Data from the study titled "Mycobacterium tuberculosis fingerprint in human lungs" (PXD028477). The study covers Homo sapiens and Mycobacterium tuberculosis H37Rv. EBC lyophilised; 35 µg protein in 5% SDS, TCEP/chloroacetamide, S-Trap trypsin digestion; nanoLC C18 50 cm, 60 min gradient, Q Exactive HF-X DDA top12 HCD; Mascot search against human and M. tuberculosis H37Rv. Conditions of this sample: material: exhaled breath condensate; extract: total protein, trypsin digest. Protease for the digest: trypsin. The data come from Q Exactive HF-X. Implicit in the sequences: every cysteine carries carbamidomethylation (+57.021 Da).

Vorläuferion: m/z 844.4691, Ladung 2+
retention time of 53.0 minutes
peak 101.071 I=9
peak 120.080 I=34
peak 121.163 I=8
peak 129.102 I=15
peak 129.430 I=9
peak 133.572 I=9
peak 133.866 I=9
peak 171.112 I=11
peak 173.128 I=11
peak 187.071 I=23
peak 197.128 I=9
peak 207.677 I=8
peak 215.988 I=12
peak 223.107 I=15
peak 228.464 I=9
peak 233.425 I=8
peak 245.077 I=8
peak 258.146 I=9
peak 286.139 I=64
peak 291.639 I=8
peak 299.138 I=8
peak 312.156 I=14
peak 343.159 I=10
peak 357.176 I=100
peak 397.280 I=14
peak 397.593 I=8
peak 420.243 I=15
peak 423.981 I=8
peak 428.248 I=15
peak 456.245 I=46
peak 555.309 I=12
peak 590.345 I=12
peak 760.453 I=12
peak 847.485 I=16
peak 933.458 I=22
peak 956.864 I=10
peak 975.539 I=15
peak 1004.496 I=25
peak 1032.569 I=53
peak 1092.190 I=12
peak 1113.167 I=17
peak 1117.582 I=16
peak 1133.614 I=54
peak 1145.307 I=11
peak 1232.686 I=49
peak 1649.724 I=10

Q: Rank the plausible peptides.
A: DAVAVVTGGASGLGLATTK [almost certain]

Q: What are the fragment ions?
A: 420.243 -> y4, 590.345 -> y6, 760.453 -> y8, 847.485 -> y9, 975.539 -> y11, 1032.569 -> y12, 1133.614 -> y13, 1232.686 -> y14, 187.071 -> b2, 286.139 -> b3, 357.176 -> b4, 456.245 -> b5, 555.309 -> b6, 129.102 -> y1-H2O, 258.146 -> a3, 428.248 -> a5, 171.112 -> internal AV